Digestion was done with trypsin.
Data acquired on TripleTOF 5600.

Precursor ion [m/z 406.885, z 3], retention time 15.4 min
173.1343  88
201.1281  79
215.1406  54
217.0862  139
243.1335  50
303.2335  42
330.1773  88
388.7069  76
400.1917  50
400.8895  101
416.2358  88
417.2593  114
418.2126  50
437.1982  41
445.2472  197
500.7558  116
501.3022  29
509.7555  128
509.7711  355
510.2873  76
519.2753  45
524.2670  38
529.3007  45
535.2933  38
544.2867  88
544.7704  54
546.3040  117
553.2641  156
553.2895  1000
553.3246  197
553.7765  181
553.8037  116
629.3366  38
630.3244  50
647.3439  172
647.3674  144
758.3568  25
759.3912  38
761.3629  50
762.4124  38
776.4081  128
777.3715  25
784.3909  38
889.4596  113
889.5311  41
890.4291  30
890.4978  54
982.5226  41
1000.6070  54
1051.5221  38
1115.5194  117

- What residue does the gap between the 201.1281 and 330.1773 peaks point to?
  Here the gap is 129.0492, a match for glutamate (E) with its residue mass of 129.0426.

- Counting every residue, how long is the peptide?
  10 residues.

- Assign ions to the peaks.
  173.13 a2+; 201.13 b2+; 215.14 internal EL-CO; 217.09 internal SE; 243.13 internal EL; 330.18 b3+; 388.71 y6++; 400.89 prec-H2O+++; 417.26 y3+; 445.25 y7++; 500.76 y8-H2O++; 509.76 y8++; 529.30 y4-NH3+; 544.29 y9-H2O++; 544.77 y9-NH3++; 546.30 y4+; 553.29 y9++; 629.34 y5-H2O+; 630.32 y5-NH3+; 647.34 y5+; 758.36 y6-H2O+; 759.39 y6-NH3+; 776.41 y6+; 784.39 b7-H2O+; 889.46 y7+

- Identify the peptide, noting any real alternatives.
  LSELETENRK
Est. probability: 99%

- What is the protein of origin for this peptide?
  Protein CASP (LOC103625954, A0A1D6GJK5, Zea mays), residues 148 to 157 (not unique: other genes encoding it, 2).